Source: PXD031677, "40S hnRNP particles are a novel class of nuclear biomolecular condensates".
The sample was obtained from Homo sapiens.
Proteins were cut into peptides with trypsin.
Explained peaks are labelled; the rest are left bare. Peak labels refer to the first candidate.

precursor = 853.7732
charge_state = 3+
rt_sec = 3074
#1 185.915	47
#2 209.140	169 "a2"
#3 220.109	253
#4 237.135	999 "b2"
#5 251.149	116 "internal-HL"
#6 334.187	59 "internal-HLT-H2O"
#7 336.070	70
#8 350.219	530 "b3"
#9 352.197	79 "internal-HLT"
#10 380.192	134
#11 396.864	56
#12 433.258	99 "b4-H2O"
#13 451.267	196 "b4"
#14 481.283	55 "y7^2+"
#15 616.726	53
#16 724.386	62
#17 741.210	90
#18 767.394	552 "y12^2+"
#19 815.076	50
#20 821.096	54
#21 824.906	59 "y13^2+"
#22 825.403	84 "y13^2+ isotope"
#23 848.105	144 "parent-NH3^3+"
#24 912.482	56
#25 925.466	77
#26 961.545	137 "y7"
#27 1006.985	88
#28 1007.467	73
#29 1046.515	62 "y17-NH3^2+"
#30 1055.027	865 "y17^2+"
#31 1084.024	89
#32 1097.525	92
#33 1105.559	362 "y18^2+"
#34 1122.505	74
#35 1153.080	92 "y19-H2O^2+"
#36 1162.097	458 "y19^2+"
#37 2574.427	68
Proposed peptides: {"VHLTPYTVDSPIC[+57.0215]DFLELQRR": 0.90}
Calculated monoisotopic mass: 2558.2951 Da | Bonds covered: 6 of 20 | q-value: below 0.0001 | From protein: Cell cycle and apoptosis regulator protein 2 (CCAR2, Q8N163) | Residues: 226-246 | Order not shown by the fragments: V1-H2, P5-V8, S10-D14, F15-R21